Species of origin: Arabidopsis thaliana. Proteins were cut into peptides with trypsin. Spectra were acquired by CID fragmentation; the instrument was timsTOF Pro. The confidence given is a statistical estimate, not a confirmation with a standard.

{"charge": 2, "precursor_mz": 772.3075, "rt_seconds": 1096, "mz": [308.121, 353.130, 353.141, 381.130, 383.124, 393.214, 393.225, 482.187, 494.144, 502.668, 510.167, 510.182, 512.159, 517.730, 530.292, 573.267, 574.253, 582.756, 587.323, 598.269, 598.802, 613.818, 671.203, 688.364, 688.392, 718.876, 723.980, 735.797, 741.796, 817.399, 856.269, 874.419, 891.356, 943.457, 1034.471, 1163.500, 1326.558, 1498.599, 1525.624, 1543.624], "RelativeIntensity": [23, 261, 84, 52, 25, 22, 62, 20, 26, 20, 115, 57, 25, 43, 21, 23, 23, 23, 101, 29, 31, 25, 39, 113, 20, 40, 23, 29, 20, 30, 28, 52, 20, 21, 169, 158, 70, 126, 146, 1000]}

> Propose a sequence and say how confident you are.
(cam)-C(cam)YEC(cam)GETGHFAR
Conf.: good
Competing matches: n/a

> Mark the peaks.
ion	m/z
a2	353.13
b2	381.13
y3	393.23
b3	510.17
y9 2+	517.73
y4	530.29
y6	688.36
y7	817.40
b6	856.27
y8	874.42
y9	1034.47
y10	1163.50
y11	1326.56
precursor	1543.62

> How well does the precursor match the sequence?
That is an error of +1.6 ppm, since the calculated m/z is 772.3063.

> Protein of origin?
Serine/arginine-rich splicing factor RSZ22 (RSZ22, O81126), residues 101 to 112 (shared; other genes: 1).

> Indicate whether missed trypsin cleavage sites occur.
None.